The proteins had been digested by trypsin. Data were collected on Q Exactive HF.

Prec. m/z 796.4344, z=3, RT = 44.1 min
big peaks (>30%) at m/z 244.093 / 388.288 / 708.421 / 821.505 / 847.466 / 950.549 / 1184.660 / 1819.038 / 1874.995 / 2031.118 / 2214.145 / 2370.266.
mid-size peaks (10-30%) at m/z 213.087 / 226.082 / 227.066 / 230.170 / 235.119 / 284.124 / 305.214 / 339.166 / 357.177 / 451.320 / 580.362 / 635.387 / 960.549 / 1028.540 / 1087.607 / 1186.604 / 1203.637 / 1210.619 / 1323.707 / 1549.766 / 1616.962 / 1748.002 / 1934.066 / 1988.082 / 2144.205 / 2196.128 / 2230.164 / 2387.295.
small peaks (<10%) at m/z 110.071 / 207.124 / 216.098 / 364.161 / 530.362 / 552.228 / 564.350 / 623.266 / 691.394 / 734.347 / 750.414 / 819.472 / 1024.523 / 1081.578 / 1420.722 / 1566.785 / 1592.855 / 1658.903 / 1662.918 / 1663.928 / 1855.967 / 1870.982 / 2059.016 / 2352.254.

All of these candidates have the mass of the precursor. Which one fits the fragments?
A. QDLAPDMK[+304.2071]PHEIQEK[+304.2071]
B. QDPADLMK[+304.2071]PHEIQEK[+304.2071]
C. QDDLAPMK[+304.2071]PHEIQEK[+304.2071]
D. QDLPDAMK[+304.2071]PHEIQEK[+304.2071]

D, QDLPDAMK[+304.2071]PHEIQEK[+304.2071]. Count the b and y ions that match: 15 for A, 13 for B, 13 for C and 17 for D.

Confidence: high, 99%
Labelled peaks:
| m/z | ion |
|---|---|
| 1184.660 | y7 |
| 2031.118 | y12 |
| 847.466 | internal-PDAMK[+304.2071] |
| 244.093 | b2 |
| 821.505 | y4 |
| 708.421 | y3 |
| 1819.038 | y10 |
| 950.549 | y5 |
| 1087.607 | y6 |
| 2144.205 | y13 |
| 451.320 | y1 |
| 580.362 | y2 |
| 305.214 | cleaved tag |
| 357.177 | b3 |
| 235.119 | internal-PH |
| 1616.962 | y8 |
| 1186.604 | b8-NH3 |
| 2387.295 | precursor |
| 284.124 | internal-PDA |
| 226.082 | b2-H2O |
| 1549.766 | b11-NH3 |
| 213.087 | internal-PD |
| 1934.066 | y11 |
| 635.387 | internal-AMK[+304.2071] |
| 1203.637 | b8 |
| 227.066 | b2-NH3 |
| 339.166 | b3-H2O |
| 1748.002 | y9 |
| 691.394 | y3-NH3 |
| 364.161 | internal-PHE |
| 552.228 | b5-NH3 |
| 1420.722 | b10-NH3 |
| 216.098 | a2 |
| 564.350 | internal-MK[+304.2071] |
| 530.362 | internal-K[+304.2071]P |
| 623.266 | b6-NH3 |
| 207.124 | internal-PH-CO |
| 750.414 | internal-DAMK[+304.2071] |
| 1566.785 | b11 |
| 734.347 | internal-PHEIQE |
| 110.071 | imm(H) |